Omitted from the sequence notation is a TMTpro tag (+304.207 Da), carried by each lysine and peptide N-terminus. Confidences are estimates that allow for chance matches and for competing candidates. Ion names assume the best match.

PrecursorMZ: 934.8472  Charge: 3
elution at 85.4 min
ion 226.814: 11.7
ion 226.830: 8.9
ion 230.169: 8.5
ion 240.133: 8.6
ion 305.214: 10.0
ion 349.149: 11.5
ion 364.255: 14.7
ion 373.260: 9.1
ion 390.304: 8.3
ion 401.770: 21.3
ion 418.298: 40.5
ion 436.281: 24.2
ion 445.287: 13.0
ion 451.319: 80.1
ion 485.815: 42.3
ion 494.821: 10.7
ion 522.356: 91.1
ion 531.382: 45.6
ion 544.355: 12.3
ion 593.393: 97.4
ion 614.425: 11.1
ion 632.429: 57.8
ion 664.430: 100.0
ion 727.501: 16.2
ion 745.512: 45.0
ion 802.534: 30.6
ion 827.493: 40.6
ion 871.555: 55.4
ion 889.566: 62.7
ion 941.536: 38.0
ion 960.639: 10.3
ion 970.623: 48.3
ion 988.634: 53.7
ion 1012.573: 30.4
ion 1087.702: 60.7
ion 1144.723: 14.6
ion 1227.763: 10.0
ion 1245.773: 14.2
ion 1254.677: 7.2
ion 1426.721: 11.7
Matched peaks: 451.319 y1; 522.356 y2; 593.393 y3; 664.430 y4; 827.493 y5; 941.536 y6; 1012.573 y7; 1254.677 y10; 1426.721 y12; 418.298 b1; 531.382 b2; 632.429 b3; 745.512 b4; 802.534 b5; 889.566 b6; 988.634 b7; 1087.702 b8; 1144.723 b9; 1245.773 b10; 727.501 b4-H2O; 871.555 b6-H2O; 970.623 b7-H2O; 1227.763 b10-H2O; 390.304 a1; 960.639 a7; 349.149 internal ANY; 305.214 whole tag
Sequences that fit:
1) IITIGSVVGTMGN(deam)GGQANYAAAK, probability 95%
Formula: C110[13C]14H206N28[15N]4O38S | Theoretical neutral mass: 2801.5243 Da | Mass error: -1.6 ppm | Explained intensity: 85% | Measured neutral mass: 2801.520 Da

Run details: Enzyme used for proteolysis: trypsin. Instrument = Orbitrap Fusion Lumos.